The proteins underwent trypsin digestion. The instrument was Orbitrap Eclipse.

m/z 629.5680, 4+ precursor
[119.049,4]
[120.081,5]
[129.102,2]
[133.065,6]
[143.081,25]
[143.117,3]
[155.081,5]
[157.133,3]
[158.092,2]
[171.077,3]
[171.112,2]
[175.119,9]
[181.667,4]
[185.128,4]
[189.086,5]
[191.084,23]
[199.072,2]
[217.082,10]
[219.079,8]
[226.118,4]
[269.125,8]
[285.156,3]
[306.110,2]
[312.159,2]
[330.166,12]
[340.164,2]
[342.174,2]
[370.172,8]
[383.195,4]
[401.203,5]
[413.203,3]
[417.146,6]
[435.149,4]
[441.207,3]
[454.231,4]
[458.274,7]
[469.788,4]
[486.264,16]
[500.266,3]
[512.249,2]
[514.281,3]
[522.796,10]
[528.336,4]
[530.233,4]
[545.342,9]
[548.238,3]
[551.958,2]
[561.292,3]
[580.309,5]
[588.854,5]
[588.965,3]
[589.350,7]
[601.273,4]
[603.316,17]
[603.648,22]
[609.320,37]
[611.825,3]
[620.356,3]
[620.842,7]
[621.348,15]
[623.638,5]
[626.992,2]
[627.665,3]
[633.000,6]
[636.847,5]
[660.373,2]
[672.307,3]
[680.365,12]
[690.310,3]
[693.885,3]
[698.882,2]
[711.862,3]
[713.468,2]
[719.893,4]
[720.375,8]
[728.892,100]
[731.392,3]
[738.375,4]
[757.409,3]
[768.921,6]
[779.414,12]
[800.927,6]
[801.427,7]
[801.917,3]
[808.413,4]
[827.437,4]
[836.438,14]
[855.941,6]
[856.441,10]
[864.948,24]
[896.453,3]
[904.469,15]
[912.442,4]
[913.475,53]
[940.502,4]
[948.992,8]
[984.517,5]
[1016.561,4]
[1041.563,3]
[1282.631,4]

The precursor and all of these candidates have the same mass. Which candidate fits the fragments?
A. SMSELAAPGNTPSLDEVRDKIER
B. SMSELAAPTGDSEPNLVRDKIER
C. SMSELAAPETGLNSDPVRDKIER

A fits best. Count the b and y ions that match: 23 for A, 16 for B and 16 for C.

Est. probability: 99%
Identified fragments: 175.12 -> y1; 545.34 -> y4; 660.37 -> y5; 458.27 -> y7^2; 522.80 -> y8^2; 580.31 -> y9^2; 636.85 -> y10^2; 680.37 -> y11^2; 728.89 -> y12^2; 486.26 -> y12^3; 779.41 -> y13^2; 836.44 -> y14^2; 864.95 -> y15^2; 913.48 -> y16^2; 609.32 -> y16^3; 948.99 -> y17^2; 633.00 -> y17^3; 984.52 -> y18^2; 219.08 -> b2; 306.11 -> b3; 435.15 -> b4; 548.24 -> b5; 690.31 -> b7; 158.09 -> y1-17; 514.28 -> y8-17^2; 719.89 -> y12-18^2; 720.38 -> y12-17^2; 827.44 -> y14-18^2; 855.94 -> y15-18^2; 856.44 -> y15-17^2; 904.47 -> y16-18^2; 417.15 -> b4-18; 530.23 -> b5-18; 601.27 -> b6-18; 672.31 -> b7-18; 191.08 -> a2; 143.08 -> int. AA; 155.08 -> int. PG; 157.13 -> int. LA-28; 185.13 -> int. LA; 189.09 -> int. SE-28; 199.07 -> int. SE-18; 217.08 -> int. SE; 226.12 -> int. APG; 269.13 -> int. PGN; 312.16 -> int. SEL-18; 330.17 -> int. SEL; 340.16 -> int. APGN; 370.17 -> int. PGNT; 401.20 -> int. SELA; 413.20 -> int. PSLD